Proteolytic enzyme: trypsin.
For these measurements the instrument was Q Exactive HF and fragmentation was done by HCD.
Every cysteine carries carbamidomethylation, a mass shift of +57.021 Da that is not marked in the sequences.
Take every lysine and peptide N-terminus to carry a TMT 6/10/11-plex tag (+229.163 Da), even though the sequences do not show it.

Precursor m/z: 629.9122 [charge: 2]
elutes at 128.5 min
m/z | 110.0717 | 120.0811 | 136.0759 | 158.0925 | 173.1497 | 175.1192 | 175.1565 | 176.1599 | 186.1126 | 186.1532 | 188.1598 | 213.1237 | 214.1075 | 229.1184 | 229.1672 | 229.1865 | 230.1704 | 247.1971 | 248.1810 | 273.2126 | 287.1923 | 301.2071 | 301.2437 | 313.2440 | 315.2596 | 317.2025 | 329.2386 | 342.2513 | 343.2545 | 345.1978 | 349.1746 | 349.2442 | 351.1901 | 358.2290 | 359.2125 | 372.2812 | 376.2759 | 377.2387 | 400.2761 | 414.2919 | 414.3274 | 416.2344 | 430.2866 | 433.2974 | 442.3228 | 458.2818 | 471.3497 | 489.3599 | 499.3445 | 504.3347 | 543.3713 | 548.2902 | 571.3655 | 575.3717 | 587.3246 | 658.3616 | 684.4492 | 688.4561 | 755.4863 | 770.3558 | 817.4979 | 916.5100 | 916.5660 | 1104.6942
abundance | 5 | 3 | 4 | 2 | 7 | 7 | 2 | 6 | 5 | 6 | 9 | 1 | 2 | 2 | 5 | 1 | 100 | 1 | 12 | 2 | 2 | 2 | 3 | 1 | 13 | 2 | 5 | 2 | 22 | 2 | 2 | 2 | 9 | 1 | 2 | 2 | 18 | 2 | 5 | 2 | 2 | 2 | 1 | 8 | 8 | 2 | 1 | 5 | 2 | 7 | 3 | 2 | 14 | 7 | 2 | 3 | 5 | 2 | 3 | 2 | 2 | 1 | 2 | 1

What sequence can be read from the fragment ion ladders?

The precursor at m/z 629.9122, charge 2+, has a neutral mass of 1257.810 Da.

y series, C-terminal end first, starting from the mass of water plus a proton (19.018):
y1 376.2759: +357.2581 = K(+229.16)
y2 433.2974: +57.0215 = G
y3 504.3347: +71.0373 = A
y4 575.3717: +71.0370 = A
y5 688.4561: +113.0844 = L/I
y6 817.4979: +129.0418 = E
y7 916.5660: +99.0681 = V
The last y ion falls 342.25 short of MH+, which corresponds to L/I with the terminal +229.16

Take a proton (1.007) as the start and read the b series from the N-terminus:
b1 343.2545: +342.2472 = L/I with the terminal +229.16
b2 442.3228: +99.0683 = V
b3 571.3655: +129.0427 = E
b4 684.4492: +113.0837 = L/I
b5 755.4863: +71.0371 = A
Gap from the last b ion to MH+ - H2O: 485.32 = a gap, perhaps K(+229.16) + Q

It matches LVEIAAGK, which is 1257.806 Da by calculation. Note that the steps do not separate L from I.

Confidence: 0.99
Annotation: [(376.2759, "y1 +K"), (433.2974, "y2 +G"), (504.3347, "y3 +A"), (575.3717, "y4 +A"), (688.4561, "y5 +I"), (817.4979, "y6 +E"), (916.5660, "y7 +V"), (343.2545, "b1 +L"), (442.3228, "b2 +V"), (571.3655, "b3 +E"), (684.4492, "b4 +I"), (755.4863, "b5 +A"), (315.2596, "a1"), (414.3274, "a2"), (543.3713, "a3"), (230.1704, "whole tag")]